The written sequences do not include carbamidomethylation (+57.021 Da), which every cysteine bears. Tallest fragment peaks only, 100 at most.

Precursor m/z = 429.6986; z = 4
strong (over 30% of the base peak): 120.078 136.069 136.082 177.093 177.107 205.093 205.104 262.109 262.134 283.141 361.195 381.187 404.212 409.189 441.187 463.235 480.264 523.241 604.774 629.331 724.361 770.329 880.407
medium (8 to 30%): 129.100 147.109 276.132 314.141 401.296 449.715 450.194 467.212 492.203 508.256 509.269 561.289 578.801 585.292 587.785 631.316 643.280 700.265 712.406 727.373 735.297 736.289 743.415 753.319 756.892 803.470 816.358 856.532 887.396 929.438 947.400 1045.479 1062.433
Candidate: GFGFVYFQNHDAADK [0.90]
Modified residues: none; Molecular formula: C80H106N20O23; Calculated mass: 1714.7740 Da; Precursor error: -5.0 ppm; Backbone bonds with an ion: 6 of 14; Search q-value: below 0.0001; Protein: Heterogeneous nuclear ribonucleoprotein A0 (HNRNPA0, Q13151); Protein positions: 140-154; Protein's organism: Homo sapiens; Precursor neutral mass: 1714.765 Da; Order not fixed by the main ion series: G1-F4, N9-D11, A12-K15
Fragment annotation: 120.078 -> F immonium, 404.212 -> y4, 409.189 -> b4, 441.187 -> y8-NH3(2+), 449.715 -> y8(2+), 480.264 -> a5, 508.256 -> b5, 523.241 -> y9(2+), 604.774 -> y10(2+), 753.319 -> y7-NH3, 770.329 -> y7, 880.407 -> y8-H2O, 929.438 -> b8-NH3, 1045.479 -> y9

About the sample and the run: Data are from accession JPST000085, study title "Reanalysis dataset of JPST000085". The origin of the sample is Homo sapiens. The protease used was trypsin. Data acquired on TripleTOF 5600.